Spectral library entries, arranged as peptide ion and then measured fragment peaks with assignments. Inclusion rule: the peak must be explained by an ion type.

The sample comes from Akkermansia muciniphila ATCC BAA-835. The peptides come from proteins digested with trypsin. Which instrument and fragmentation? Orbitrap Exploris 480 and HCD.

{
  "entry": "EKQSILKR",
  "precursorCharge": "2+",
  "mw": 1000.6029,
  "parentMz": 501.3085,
  "x": [101.071,102.055,175.119,240.134,241.116,242.185,257.161,258.145,286.189,303.214,329.180,363.734,364.227,368.193,369.177,372.741,386.204,399.272,416.298,428.274,436.787,455.226,492.303,529.382,568.312,586.317,598.402,599.388,616.414,681.392,726.458,727.446,744.472,809.486,827.501],
  "relInt": [28,16,204,398,14,12,16,43,11,75,12,67,101,79,14,45,128,11,203,46,210,34,1000,124,30,14,18,31,632,19,56,143,901,11,15],
  "ann": ["imm(Q)","a1","y1","b2-H2O","b2-NH3","internal-LK","internal-KQ","b2","y2-NH3","y2","internal-QSI","y6-H2O++","y6-NH3++","b3-H2O","b3-NH3","y6++","b3","y3-NH3","y3","y7-NH3++","y7++","b4-H2O","parent-H2O++","y4","b5-H2O","b5","y5-H2O","y5-NH3","y5","b6-H2O","y6-H2O","y6-NH3","y6","b7-H2O","b7"]
}
Confidence: 99%

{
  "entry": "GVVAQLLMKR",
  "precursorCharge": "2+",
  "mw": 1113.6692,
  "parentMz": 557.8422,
  "x": [101.071,129.102,143.118,157.097,171.113,175.119,200.103,242.151,256.165,299.171,299.209,303.214,313.186,327.203,330.714,386.231,394.744,421.749,430.262,434.254,438.235,455.265,471.288,479.797,529.331,530.308,547.338,549.329,551.319,568.346,660.423,771.459,788.481,842.490,859.518,941.563,958.587],
  "relInt": [40,404,45,243,65,149,56,15,344,70,29,63,31,110,13,101,87,18,315,177,13,29,56,425,30,22,377,30,14,30,490,82,583,88,1000,34,388],
  "ann": ["imm(Q)","a2","internal-VA-CO","b2","internal-VA","y1","internal-AQ","internal-QL","b3","internal-VAQ","a4","y2","internal-AQL","b4","y5++","y6-NH3++","y6++","y7-NH3++","y7++","y3","b5-NH3","b5","y8-NH3++","y8++","y9++","y4-NH3","y4","parent-NH3++","b6-NH3","b6","y5","y6-NH3","y6","y7-NH3","y7","y8-NH3","y8"]
}
Confidence: 99%

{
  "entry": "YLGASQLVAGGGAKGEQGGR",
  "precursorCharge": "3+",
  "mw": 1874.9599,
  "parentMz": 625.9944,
  "x": [101.071,136.075,216.098,242.149,249.159,277.154,316.165,329.181,334.176,344.156,417.219,487.244,522.763,572.296,603.283,628.839,683.864,684.354,692.867,731.381,736.383,771.903,791.411,800.413,856.958,859.445,916.464,973.481,1044.517,1143.585,1256.670],
  "relInt": [32,741,92,43,761,184,51,70,161,36,41,83,191,229,109,208,31,77,84,58,243,78,123,1000,90,60,86,295,465,196,52],
  "ann": ["imm(Q)","imm(Y)","internal-SQ","internal-QL","a2","b2","b3-H2O","internal-SQL","b3","internal-GASQ","y4","y11++","y12++","y13++","y6","y14++","y15-H2O++","y15-NH3++","y15++","y7","y16++","y17++","y18-H2O++","y18++","y19++","y9","y10","y11","y12","y13","y14"]
}
Confidence: 99%